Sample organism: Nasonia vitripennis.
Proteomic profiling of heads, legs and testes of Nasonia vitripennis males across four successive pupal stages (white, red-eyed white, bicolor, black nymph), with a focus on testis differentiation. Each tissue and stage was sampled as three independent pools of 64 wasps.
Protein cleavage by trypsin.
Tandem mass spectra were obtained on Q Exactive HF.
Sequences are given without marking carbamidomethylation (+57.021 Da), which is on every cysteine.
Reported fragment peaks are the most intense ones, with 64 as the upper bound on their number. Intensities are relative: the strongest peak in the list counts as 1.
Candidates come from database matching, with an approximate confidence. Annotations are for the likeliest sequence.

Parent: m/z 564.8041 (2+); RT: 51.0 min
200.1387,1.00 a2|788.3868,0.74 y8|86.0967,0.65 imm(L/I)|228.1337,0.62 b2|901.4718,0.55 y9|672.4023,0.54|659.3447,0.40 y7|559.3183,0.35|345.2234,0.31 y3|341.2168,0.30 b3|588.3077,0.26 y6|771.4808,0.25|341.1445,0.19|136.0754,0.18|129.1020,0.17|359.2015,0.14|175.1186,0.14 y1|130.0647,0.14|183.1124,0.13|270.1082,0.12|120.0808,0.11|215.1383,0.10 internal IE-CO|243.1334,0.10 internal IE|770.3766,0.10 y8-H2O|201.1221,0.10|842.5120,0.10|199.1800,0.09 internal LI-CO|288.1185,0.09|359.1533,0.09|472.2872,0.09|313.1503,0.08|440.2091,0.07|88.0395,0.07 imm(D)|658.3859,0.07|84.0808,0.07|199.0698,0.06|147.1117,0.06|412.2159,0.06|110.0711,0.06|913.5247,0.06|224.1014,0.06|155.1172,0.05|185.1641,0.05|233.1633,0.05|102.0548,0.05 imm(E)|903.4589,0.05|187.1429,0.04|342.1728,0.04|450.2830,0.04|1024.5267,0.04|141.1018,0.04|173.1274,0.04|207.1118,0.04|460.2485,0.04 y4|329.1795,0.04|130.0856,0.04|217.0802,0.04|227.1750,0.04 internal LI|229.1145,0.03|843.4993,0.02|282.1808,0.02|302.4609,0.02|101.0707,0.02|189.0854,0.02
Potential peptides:
* NLIEAGADGLR [0.99]
Modified residues: none
Precursor error: +0.1 ppm
Backbone bonds with an ion: 7 of 10
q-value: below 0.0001
Protein: Inosine-5'-monophosphate dehydrogenase (A0A7M7T9R4)
Protein's organism: Nasonia vitripennis
Observed mass: 1127.594 Da
Residues the ladder does not order: N1-L2, G6-A7, G9-L10
Further peaks fit a co-eluting peptide: ESAAVLSLPSR (2+), giving b2 217.08, b3 288.12, b4 359.15, y3 359.20, y4 472.29, y5 559.32, y6 672.40, y8 842.51